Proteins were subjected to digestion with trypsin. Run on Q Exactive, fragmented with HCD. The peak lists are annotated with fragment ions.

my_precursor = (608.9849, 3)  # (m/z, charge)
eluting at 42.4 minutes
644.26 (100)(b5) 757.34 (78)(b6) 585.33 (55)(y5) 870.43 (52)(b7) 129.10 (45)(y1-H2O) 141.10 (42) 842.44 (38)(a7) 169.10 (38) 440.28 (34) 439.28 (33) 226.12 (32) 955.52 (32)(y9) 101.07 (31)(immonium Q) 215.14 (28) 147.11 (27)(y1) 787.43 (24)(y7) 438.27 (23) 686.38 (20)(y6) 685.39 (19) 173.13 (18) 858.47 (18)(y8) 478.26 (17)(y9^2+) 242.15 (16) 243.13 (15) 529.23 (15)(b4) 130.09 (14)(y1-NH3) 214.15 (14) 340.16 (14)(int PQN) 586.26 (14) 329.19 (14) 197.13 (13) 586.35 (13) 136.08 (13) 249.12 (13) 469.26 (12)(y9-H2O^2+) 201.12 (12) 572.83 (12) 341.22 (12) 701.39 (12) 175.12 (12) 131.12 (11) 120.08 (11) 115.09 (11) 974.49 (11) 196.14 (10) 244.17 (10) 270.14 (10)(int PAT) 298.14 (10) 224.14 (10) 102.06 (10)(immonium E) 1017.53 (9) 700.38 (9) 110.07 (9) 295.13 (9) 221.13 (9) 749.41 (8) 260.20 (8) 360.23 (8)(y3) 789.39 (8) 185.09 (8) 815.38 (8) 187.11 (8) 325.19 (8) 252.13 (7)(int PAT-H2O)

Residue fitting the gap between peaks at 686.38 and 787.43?
That is a gap of 101.05, so it matches threonine (T) (residue mass 101.05).

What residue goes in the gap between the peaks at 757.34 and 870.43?
Gap 113.09: leucine or isoleucine (L/I), residue mass 113.08.

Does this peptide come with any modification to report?
No, nothing to report.

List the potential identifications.
RQEDDLLPATTPQNVK
P(correct): 99%
Could also be: none found

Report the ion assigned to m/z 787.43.
Peak m/z 787.43 -> y7: the last 7 residues (TTPQNVK), charge 1+.

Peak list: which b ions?
b4, b5, b6 and b7.

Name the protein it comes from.
Uncharacterized protein, isoform A (Dmel\CG7692, Q9VVF8), residues 546 to 561; the same sequence is also encoded elsewhere (other genes: 1).

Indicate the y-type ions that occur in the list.
y1, y3, y5, y6, y7, y8 and y9.